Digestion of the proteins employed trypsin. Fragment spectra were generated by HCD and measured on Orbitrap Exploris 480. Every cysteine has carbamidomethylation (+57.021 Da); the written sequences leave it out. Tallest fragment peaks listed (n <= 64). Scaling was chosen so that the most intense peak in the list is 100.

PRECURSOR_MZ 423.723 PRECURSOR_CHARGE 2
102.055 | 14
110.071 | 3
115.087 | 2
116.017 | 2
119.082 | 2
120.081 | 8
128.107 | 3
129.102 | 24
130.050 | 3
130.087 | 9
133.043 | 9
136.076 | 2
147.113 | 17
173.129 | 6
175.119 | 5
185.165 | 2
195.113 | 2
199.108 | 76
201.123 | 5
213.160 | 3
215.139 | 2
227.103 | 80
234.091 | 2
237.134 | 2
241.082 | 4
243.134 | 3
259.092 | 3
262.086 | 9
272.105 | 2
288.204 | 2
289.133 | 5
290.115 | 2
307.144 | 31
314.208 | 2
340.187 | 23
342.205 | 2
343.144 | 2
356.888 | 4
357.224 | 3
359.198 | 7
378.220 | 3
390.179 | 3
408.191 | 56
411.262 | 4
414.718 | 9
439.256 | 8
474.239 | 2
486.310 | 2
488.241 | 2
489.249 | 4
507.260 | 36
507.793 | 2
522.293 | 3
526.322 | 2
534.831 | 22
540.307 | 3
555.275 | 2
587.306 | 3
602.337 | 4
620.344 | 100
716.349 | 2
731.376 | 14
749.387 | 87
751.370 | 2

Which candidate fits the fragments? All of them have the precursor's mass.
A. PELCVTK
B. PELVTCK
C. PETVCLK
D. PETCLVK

B; PELVTCK.

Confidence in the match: 0.99
Peaks accounted for:
- 102.055: E immonium
- 129.102: y1-H2O
- 130.087: y1-NH3
- 133.043: C(cam) immonium
- 147.113: y1
- 173.129: int(VT-CO)
- 185.165: int(LV-CO)
- 199.108: a2
- 201.123: int(VT)
- 213.160: int(LV)
- 215.139: int(EL-CO)
- 227.103: b2
- 234.091: int(TC-CO)
- 243.134: int(EL)
- 262.086: int(TC)
- 289.133: y2-H2O
- 290.115: y2-NH3
- 307.144: y2
- 314.208: int(LVT)
- 340.187: b3
- 342.205: int(ELV)
- 390.179: y3-H2O
- 408.191: y3
- 411.262: a4
- 414.718: p-H2O++
- 439.256: b4
- 474.239: int(LVTC)
- 489.249: y4-H2O
- 507.260: y4
- 522.293: b5-H2O
- 540.307: b5
- 602.337: y5-H2O
- 620.344: y5
- 731.376: y6-H2O
- 749.387: y6